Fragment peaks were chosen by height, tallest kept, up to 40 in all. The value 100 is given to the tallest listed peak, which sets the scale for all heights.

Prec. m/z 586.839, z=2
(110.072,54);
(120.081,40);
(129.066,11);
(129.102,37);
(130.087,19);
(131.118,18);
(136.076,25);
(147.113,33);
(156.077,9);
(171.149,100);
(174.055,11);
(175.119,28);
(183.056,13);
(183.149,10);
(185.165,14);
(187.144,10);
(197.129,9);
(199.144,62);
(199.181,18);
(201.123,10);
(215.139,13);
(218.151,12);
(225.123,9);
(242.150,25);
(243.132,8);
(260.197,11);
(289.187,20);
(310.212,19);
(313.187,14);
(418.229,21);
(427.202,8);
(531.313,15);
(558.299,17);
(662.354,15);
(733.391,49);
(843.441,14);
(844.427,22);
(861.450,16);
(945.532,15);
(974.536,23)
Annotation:
m/z 171.149: a2+
m/z 199.144: b2+
m/z 733.391: y7+
m/z 129.102: y1-H2O+
m/z 147.113: y1+
m/z 242.150: LQ internal
m/z 974.536: y9+
m/z 844.427: y8-NH3+
m/z 418.229: y4+
m/z 289.187: y3+
m/z 130.087: y1-NH3+
m/z 861.450: y8+
m/z 662.354: y6+
m/z 531.313: y5+
m/z 843.441: y8-H2O+
m/z 313.187: LQA internal
m/z 215.139: IE-CO internal
m/z 218.151: y2+
m/z 201.123: y2-NH3+
m/z 225.123: IE-H2O internal
m/z 243.132: IE internal
Proposed sequence: VVLQAMIEAAK - 50%; or VVLQAMLEAAK - 50%
I/L variants: identical fragment masses.
Neutral mass: 1171.663 Da

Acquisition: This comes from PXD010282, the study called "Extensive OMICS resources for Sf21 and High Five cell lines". The study's record names Spodoptera frugiperda and Trichoplusia ni. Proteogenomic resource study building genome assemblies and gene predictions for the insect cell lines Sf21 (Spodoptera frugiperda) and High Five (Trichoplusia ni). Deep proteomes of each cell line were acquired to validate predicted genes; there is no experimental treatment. Experimental condition: strain: Sf21; material: cells; extract: tryptic peptides, high pH reversed-phase prefractionated; method: MaxQuant Andromeda peak list, HCD FTMS. Digested with trypsin. The peak lists were processed by MaxQuant, which moves fragments of known charge to their 1+ m/z.